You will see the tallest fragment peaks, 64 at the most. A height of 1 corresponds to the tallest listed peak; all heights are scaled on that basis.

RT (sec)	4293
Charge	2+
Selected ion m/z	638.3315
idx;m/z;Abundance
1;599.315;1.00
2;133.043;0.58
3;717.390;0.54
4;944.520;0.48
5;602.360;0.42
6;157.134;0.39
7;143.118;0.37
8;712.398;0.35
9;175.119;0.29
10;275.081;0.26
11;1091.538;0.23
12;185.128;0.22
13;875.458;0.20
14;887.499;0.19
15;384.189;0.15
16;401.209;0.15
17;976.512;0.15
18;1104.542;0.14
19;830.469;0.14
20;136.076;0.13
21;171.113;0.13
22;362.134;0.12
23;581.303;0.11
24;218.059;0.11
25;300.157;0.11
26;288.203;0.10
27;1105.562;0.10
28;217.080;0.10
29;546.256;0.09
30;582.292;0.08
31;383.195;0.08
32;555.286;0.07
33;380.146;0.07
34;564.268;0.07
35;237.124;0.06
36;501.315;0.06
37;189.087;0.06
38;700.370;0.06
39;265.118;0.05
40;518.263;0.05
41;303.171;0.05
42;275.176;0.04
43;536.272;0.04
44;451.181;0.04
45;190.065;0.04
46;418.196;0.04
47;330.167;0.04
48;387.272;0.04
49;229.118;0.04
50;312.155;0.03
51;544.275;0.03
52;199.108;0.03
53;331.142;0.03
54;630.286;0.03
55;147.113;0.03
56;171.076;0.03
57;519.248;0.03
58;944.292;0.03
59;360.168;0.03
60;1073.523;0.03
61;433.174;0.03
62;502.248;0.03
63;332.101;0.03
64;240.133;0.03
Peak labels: y1 +R = 175.119; y5 = 599.315; y6 +I = 712.398; y8 +TY = 976.512; y9 +D = 1091.538; b2 +AL = 185.128; b3 +D = 300.157; b4 +T = 401.209; b5 +Y = 564.268; b8 +IPT = 875.458; y3-NH3 = 384.189; y5-H2O = 581.303; y5-NH3 = 582.292; y9-H2O = 1073.523; b4-H2O = 383.195; b5-H2O = 546.256; a2 = 157.134; a5 = 536.272; internal PT-CO = 171.113; internal DT-CO = 189.087; internal PT = 199.108; internal DT = 217.080; internal LD = 229.118; internal TY-CO = 237.124; internal TY = 265.118; internal LDT-H2O = 312.155; internal LDT = 330.167; internal DTY-H2O = 362.134; internal DTY = 380.146; imm(Y) = 136.076
Top hit: ALDTYIPTPER
Chance of being right: 99%
Modifications: none
Chemical formula: C57H90N14O19
Calculated mass: 1274.6507 Da
Precursor error: -1.7 ppm
Bonds covered: 7 of 10
Protein match: Elongation factor Tu (tuf1, Q1LI13)
Taxon: Cupriavidus metallidurans
Cleavage: one end was not made by the enzyme
Stretches of unproven order: A1-L2, P7-T8, P9-E10

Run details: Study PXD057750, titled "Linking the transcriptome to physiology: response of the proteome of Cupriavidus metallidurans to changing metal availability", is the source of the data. Derived from Cupriavidus metallidurans CH34. Sample conditions: medium: Tris-buffered mineral salt medium with sodium gluconate. The proteins were cleaved with trypsin. The spectra come from Orbitrap Exploris 480, and fragmentation was by HCD.